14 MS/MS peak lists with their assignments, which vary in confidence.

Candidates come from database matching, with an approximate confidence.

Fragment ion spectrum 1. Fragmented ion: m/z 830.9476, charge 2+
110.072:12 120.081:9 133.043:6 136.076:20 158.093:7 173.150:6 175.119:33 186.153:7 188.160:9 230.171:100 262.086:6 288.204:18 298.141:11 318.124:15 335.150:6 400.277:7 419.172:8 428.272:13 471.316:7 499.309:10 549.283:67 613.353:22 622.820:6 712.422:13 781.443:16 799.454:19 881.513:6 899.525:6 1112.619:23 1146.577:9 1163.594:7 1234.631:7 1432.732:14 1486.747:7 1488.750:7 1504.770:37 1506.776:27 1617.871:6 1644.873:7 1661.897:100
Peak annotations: 175.119 [y1], 335.150 [y2], 549.283 [y4], 428.272 [b2], 499.309 [b3], 613.353 [b4], 712.422 [b5], 799.454 [b6], 1112.619 [b9], 158.093 [y1-NH3], 318.124 [y2-NH3], 419.172 [y3-NH3], 781.443 [b6-H2O], 400.277 [a2], 471.316 [a3], 133.043 [C(cam) immonium], 230.171 [intact tag]
Putative peptide: [TMT6plex]-PTANVSVVDLTC[Carbamidomethyl]R
P(correct): 0.99
Other possibilities: n/a
Mods: a TMT 6/10/11-plex tag on the N-terminus and carbamidomethylation on C12
Theoretical neutral mass: 1659.8817 Da
Mass error: -0.6 ppm
Organism: Homo sapiens
Stretches of unproven order: P1-T2, V7-D9, L10-T11

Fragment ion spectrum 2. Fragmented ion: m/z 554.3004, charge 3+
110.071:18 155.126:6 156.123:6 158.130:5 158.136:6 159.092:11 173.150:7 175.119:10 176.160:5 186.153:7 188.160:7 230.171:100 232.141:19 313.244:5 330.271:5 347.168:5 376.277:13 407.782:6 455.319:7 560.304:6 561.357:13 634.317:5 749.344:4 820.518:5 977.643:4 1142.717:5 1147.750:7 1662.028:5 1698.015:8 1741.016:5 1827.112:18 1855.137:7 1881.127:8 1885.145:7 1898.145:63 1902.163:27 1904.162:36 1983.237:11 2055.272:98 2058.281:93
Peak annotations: 175.119 [y1], 232.141 [y2], 347.168 [y3], 634.317 [y6], 749.344 [y7], 455.319 [b2], 330.271 [a1], 159.092 [W immonium], 230.171 [intact tag]
Putative peptide: K[TMT6plex]PWTAVDTSVDGR
P(correct): 0.90
Other possibilities: n/a
Mods: a TMT 6/10/11-plex tag on K1
Theoretical neutral mass: 1659.8783 Da
Mass error: +0.6 ppm
Organism: Homo sapiens
Stretches of unproven order: K1-P2, W3-V6, T8-V10

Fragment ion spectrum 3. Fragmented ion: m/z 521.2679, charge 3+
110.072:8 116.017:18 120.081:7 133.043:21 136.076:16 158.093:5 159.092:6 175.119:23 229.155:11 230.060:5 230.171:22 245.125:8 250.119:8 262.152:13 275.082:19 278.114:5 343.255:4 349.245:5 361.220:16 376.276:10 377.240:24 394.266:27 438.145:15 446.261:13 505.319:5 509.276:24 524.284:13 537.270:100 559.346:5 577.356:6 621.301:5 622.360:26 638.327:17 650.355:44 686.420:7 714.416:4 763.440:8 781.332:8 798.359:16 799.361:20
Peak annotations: 175.119 [y1], 262.152 [y2], 361.220 [y3], 524.284 [y4], 638.327 [y5], 798.359 [y6], 377.240 [b1], 537.270 [b2], 650.355 [b3], 763.440 [b4], 158.093 [y1-NH3], 245.125 [y2-NH3], 621.301 [y5-NH3], 781.332 [y6-NH3], 349.245 [a1], 509.276 [a2], 622.360 [a3], 250.119 [internal NY-CO], 275.082 [internal C[Carbamidomethyl]N], 278.114 [internal NY], 438.145 [internal C[Carbamidomethyl]NY], 120.081 [F immonium], 133.043 [C(cam) immonium], 136.076 [Y immonium], 230.171 [intact tag], 799.361 [y6 isotope]
Putative peptide: [TMT6plex]-FC[Carbamidomethyl]LIC[Carbamidomethyl]NYVSR with an M+1 precursor
P(correct): 0.99
Other possibilities: n/a
Mods: a TMT 6/10/11-plex tag on the N-terminus, carbamidomethylation on C2 and carbamidomethylation on C5
Theoretical neutral mass: 1559.7791 Da
Organism: Homo sapiens
Stretches of unproven order: none

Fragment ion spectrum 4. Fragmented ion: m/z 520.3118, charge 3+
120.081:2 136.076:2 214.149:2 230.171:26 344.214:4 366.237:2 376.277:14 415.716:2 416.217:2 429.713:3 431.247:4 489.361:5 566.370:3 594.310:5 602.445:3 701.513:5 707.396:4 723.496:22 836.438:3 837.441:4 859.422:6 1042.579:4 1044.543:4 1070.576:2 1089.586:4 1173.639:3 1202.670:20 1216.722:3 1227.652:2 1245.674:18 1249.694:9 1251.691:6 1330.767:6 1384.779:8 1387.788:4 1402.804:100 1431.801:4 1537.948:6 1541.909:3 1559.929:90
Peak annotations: 376.277 [y1], 489.361 [y2], 602.445 [y3], 701.513 [y4], 344.214 [b1], 431.247 [b2], 594.310 [b3], 707.396 [b4], 1070.576 [b7], 1042.579 [a7], 136.076 [Y immonium], 230.171 [intact tag]
Putative peptide: [TMT6plex]-NSYLEVLLK[TMT6plex] with a sodium ion in place of a proton (+21.982 Da); the site is not settled
P(correct): 0.40
Other possibilities: anything else (0.60)

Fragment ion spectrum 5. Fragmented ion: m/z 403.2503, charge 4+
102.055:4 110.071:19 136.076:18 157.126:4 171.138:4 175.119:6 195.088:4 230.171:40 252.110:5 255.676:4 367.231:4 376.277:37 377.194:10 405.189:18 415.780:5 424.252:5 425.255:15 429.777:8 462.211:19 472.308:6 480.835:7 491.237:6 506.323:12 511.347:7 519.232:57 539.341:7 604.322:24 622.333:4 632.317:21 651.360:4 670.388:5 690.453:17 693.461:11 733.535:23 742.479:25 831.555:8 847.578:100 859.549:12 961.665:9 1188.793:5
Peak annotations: 376.277 [y1], 733.535 [y2], 847.578 [y3], 480.835 [y4++], 415.780 [y3-NH3++], 405.189 [b4-H2O], 462.211 [b5-H2O], 519.232 [b6-H2O], 632.317 [b7-H2O], 102.055 [a1], 195.088 [internal HG], 252.110 [internal HGG], 472.308 [internal NK[TMT6plex]], 110.071 [H immonium], 230.171 [intact tag]
Putative peptide: EGVHGGLINK[TMT6plex]K[TMT6plex]
P(correct): 0.85
Other possibilities: anything else (0.15)
Mods: a TMT 6/10/11-plex tag on K10 and a TMT 6/10/11-plex tag on K11
Theoretical neutral mass: 1608.9717 Da
Mass error: +0.2 ppm
Organism: Homo sapiens
Stretches of unproven order: E1-L7

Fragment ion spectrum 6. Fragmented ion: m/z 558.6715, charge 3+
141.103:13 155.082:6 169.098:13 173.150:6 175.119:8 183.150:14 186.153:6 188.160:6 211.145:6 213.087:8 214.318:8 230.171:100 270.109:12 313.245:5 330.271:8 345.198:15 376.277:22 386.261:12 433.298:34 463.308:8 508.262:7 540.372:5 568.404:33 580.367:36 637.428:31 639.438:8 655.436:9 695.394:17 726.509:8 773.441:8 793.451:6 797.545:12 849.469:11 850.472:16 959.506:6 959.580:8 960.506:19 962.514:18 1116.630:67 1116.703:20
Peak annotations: 376.277 [y1], 433.298 [y2], 580.367 [y3], 695.394 [y4], 849.469 [y6], 169.098 [b2], 639.438 [b4], 141.103 [a2], 270.109 [internal GPD], 568.404 [internal PLK[TMT6plex]], 655.436 [internal PLK[TMT6plex]S], 230.171 [intact tag]
Putative peptide: APLK[TMT6plex]SVGPDFGK[TMT6plex]
P(correct): 0.99
Other possibilities: n/a
Mods: a TMT 6/10/11-plex tag on K4 and a TMT 6/10/11-plex tag on K12
Theoretical neutral mass: 1672.9918 Da
Mass error: +0.5 ppm
Organism: Homo sapiens
Stretches of unproven order: A1-P2, L3-K4, S5-V6, G7-P8

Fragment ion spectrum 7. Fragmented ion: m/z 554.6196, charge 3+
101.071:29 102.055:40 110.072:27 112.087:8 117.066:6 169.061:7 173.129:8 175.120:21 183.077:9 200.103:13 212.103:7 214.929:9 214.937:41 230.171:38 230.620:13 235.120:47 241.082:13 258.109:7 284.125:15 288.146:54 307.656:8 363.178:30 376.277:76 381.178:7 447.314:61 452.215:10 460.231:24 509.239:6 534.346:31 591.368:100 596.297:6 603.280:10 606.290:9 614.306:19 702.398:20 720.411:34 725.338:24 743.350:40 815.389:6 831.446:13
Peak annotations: 376.277 [y1], 447.314 [y2], 534.346 [y3], 591.368 [y4], 720.411 [y5], 235.120 [b2], 363.178 [b4], 460.231 [b5], 230.620 [b5++], 614.306 [b7], 307.656 [b7++], 743.350 [b8], 702.398 [y5-H2O], 831.446 [y6-NH3], 288.146 [b3-H2O], 596.297 [b7-H2O], 725.338 [b8-H2O], 200.103 [internal AQ], 258.109 [internal QE], 284.125 [internal PGE], 381.178 [internal PPGE], 452.215 [internal PPGEA], 101.071 [Q immonium], 102.055 [E immonium], 110.072 [H immonium], 230.171 [intact tag]
Putative peptide: HPAGPPGEAQEGSAK[TMT6plex]
P(correct): 0.99
Other possibilities: n/a
Mods: a TMT 6/10/11-plex tag on K15
Theoretical neutral mass: 1660.8372 Da
Mass error: -0.1 ppm
Organism: Homo sapiens
Stretches of unproven order: H1-P2, A3-G4, P6-G7, A9-Q10

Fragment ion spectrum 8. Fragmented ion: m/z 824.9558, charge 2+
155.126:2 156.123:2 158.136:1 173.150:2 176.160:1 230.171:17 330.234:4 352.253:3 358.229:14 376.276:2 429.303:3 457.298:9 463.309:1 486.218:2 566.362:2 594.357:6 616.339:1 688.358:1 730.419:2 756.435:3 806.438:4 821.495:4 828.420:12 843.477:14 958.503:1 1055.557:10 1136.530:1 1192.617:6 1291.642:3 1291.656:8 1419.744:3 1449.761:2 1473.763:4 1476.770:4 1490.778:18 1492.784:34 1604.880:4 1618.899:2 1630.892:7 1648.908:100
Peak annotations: 376.276 [y1], 463.309 [y2], 821.495 [y6], 958.503 [y7], 1055.557 [y8], 1192.617 [y9], 358.229 [b1], 457.298 [b2], 594.357 [b3], 828.420 [b5], 330.234 [a1], 429.303 [a2], 566.362 [a3], 1648.908 [parent], 230.171 [intact tag]
Putative peptide: [TMT6plex]-QVHPDTGISSK[TMT6plex] and a sodium ion in place of a proton (+21.982 Da), position not fixed by the fragments
P(correct): 0.90
Other possibilities: n/a

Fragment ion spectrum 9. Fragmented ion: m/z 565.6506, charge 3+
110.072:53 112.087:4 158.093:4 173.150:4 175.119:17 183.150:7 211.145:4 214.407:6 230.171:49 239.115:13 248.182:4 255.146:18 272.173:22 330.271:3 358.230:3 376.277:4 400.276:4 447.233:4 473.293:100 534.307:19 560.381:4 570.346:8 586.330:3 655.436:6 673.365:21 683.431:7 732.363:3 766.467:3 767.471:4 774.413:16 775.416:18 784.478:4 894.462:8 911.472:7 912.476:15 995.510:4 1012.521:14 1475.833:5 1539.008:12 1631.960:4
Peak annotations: 175.119 [y1], 272.173 [y2], 586.330 [y5], 673.365 [y6], 774.413 [y7], 911.472 [y8], 1012.521 [y9], 473.293 [b2], 570.346 [b3], 683.431 [b4], 784.478 [b5], 158.093 [y1-NH3], 255.146 [y2-NH3], 447.233 [y8-H2O++], 766.467 [b5-H2O], 330.271 [a1], 655.436 [a4], 183.150 [internal PL-CO], 211.145 [internal PL], 239.115 [internal TH], 110.072 [H immonium], 112.087 [R-NH3 immonium], 230.171 [intact tag]
Putative peptide: K[TMT6plex]DPLTHTSNSLPR
P(correct): 0.50
Other possibilities: [TMT6plex]-KDPLTHTSNSLPR (0.50)
Too few site-determining ions to place the modification firmly.
Organism: Homo sapiens

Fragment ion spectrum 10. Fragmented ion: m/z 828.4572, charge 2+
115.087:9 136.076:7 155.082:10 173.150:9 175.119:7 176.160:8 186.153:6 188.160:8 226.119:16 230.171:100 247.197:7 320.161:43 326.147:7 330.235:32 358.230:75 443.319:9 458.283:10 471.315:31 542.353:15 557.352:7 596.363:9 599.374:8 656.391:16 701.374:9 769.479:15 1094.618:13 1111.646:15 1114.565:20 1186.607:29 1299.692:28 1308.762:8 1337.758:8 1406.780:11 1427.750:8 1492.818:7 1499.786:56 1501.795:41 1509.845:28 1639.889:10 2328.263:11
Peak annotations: 320.161 [y3], 701.374 [y6], 1114.565 [y11], 358.230 [b1], 471.315 [b2], 542.353 [b3], 599.374 [b4], 656.391 [b5], 769.479 [b6], 1111.646 [b9], 1094.618 [b9-NH3], 330.235 [a1], 443.319 [a2], 230.171 [intact tag]
Putative peptide: [TMT6plex]-QLAGGIGERPQPGF
P(correct): 0.99
Other possibilities: n/a
Mods: a TMT 6/10/11-plex tag on the N-terminus
Theoretical neutral mass: 1654.8994 Da
Mass error: +0.3 ppm
Organism: Homo sapiens
Stretches of unproven order: G7-E8, P10-Q11, P12-F14

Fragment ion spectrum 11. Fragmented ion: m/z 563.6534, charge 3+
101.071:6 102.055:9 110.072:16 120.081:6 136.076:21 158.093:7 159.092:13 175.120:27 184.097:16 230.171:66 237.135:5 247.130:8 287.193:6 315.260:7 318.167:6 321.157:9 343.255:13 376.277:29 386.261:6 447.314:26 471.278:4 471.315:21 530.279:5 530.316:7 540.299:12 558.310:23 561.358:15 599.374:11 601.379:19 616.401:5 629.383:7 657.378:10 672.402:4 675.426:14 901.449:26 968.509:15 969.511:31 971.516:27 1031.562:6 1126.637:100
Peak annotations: 376.277 [y1], 447.314 [y2], 675.426 [y3], 287.193 [b1], 471.278 [b3], 558.310 [b4], 657.378 [b5], 901.449 [b7], 540.299 [b4-H2O], 530.316 [a4], 629.383 [a5], 102.055 [E immonium], 230.171 [intact tag]
Putative peptide: [TMT6plex]-GPSSVEDIK[Succinyl]AK[TMT6plex]
P(correct): 0.90
Other possibilities: n/a
Mods: a TMT 6/10/11-plex tag on the N-terminus, succinylation on K9 and a TMT 6/10/11-plex tag on K11
Theoretical neutral mass: 1687.9398 Da
Mass error: -0.9 ppm
Organism: Homo sapiens
Stretches of unproven order: P2-S3, E6-D7

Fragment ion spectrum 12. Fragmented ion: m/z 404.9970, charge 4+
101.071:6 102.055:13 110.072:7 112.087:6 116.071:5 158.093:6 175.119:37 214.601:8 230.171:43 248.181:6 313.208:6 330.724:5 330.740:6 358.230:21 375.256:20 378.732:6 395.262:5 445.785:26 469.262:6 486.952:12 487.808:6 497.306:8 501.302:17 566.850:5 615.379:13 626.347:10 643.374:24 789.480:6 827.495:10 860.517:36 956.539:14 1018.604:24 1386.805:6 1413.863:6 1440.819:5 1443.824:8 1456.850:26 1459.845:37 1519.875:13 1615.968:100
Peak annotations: 175.119 [y1], 330.724 [y3++], 789.480 [y4], 860.517 [y5], 643.374 [b3], 378.732 [b4++], 827.495 [b5], 956.539 [b6], 158.093 [y1-NH3], 497.306 [b2-NH3], 626.347 [b3-NH3], 615.379 [a3], 1615.968 [parent], 101.071 [Q immonium], 102.055 [E immonium], 112.087 [R-NH3 immonium], 230.171 [intact tag]
Putative peptide: [TMT6plex]-RQEIAEQK[TMT6plex]R with an M+1 precursor
P(correct): 0.99
Other possibilities: n/a
Mods: a TMT 6/10/11-plex tag on the N-terminus and a TMT 6/10/11-plex tag on K8
Theoretical neutral mass: 1614.9571 Da
Stretches of unproven order: R1-E3, Q7-K8

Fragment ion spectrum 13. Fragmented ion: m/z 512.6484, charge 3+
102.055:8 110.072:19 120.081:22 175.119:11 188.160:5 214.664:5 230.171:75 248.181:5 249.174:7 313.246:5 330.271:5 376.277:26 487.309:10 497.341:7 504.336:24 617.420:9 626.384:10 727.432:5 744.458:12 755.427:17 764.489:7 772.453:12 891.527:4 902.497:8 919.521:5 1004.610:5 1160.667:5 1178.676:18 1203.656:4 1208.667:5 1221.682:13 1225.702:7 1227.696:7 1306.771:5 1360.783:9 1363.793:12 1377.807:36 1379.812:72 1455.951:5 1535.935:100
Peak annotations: 376.277 [y1], 504.336 [y2], 617.420 [y3], 764.489 [y4], 1178.676 [y7], 772.453 [b4], 919.521 [b5], 1160.667 [b7], 487.309 [y2-NH3], 497.341 [b2-NH3], 249.174 [b2-NH3++], 626.384 [b3-NH3], 755.427 [b4-NH3], 902.497 [b5-NH3], 330.271 [a1], 744.458 [a4], 891.527 [a5], 1535.935 [parent], 102.055 [E immonium], 120.081 [F immonium], 230.171 [intact tag]
Putative peptide: [TMT6plex]-KREEFIQK[TMT6plex]
P(correct): 0.90
Other possibilities: n/a
Mods: a TMT 6/10/11-plex tag on the N-terminus and a TMT 6/10/11-plex tag on K8
Theoretical neutral mass: 1534.9237 Da
Mass error: -0.2 ppm
Organism: Homo sapiens
Stretches of unproven order: R2-E4

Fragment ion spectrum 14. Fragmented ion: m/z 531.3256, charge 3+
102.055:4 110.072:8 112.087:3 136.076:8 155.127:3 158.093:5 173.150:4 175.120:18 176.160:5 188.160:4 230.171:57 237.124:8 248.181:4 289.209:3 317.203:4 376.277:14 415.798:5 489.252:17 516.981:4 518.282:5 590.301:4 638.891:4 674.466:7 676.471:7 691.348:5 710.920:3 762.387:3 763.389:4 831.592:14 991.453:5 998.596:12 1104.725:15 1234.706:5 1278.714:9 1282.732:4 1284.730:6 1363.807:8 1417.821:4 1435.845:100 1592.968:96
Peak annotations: 376.277 [y1], 415.798 [y3++], 317.203 [b1], 489.252 [b3], 590.301 [b4], 691.348 [b5], 762.387 [b6], 289.209 [a1], 230.171 [intact tag]
Putative peptide: [TMT6plex]-SGDTTAPK[TMT6plex]K[TMT6plex]
P(correct): 0.90
Other possibilities: n/a
Mods: a TMT 6/10/11-plex tag on the N-terminus, a TMT 6/10/11-plex tag on K8 and a TMT 6/10/11-plex tag on K9
Theoretical neutral mass: 1590.9550 Da
Mass error: +0.0 ppm
Organism: Homo sapiens
Stretches of unproven order: G2-D3, P7-K8

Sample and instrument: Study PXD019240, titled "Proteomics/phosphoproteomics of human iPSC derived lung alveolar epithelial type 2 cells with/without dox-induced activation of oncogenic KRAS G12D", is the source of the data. The sample was sourced from Homo sapiens. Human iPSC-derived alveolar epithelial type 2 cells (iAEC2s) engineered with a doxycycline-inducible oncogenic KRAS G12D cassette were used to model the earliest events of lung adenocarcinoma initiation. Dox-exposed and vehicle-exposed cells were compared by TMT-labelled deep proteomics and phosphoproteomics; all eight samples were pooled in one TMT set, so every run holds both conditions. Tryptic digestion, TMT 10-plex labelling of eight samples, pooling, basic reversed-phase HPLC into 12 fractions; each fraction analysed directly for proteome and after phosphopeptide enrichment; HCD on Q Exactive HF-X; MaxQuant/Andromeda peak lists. Proteolysis was carried out with trypsin. The instrument was Q Exactive HF-X. The software merged each recognised isotope cluster into one peak at charge 1.